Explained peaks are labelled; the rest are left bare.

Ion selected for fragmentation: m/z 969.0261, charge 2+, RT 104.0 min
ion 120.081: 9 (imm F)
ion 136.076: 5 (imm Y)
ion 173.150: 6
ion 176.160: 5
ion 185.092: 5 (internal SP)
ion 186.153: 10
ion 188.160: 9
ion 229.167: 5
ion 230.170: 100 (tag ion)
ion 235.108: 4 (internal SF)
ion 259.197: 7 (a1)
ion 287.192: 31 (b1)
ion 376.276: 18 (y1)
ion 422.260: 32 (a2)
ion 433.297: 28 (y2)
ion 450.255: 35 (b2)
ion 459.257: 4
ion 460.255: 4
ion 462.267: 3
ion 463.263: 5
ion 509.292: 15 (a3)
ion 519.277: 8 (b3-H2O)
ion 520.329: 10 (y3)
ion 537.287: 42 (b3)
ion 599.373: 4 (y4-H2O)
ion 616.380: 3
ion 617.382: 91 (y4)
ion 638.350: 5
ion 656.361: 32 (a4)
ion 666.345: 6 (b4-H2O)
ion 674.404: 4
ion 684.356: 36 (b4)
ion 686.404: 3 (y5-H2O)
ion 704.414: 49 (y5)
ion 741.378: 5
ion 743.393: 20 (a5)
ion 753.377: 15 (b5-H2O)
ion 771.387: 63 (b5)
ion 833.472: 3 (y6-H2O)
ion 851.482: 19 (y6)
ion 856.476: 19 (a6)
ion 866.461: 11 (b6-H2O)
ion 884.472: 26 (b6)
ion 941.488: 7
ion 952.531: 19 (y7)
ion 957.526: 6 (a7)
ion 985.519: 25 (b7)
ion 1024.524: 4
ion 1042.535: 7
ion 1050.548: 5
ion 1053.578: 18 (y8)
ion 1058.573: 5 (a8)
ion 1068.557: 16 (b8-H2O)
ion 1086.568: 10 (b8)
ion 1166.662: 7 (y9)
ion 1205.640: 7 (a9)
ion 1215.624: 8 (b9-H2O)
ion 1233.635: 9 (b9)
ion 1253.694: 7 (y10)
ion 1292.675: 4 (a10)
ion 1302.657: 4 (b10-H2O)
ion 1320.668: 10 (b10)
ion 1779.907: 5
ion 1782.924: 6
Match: [TMT6plex]-GYSFSLTTFSPSGK[TMT6plex]
Estimated confidence: 99%
Also possible: none found
Calculated monoisotopic mass: 1936.0348 Da
Precursor error: +1.5 ppm
Matched intensity: 90%
Backbone bonds with an ion: 13 of 13
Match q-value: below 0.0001
Source protein: Proteasome subunit alpha type-2 (PSMA2, P25787)
Location: 5-18
Taxon: Homo sapiens

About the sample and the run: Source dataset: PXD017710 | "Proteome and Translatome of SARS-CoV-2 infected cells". The material is from Homo sapiens. The sample: run type: fraction series; material: cells; fraction: 7. The proteins had been digested by trypsin. These are HCD spectra acquired on Q Exactive HF.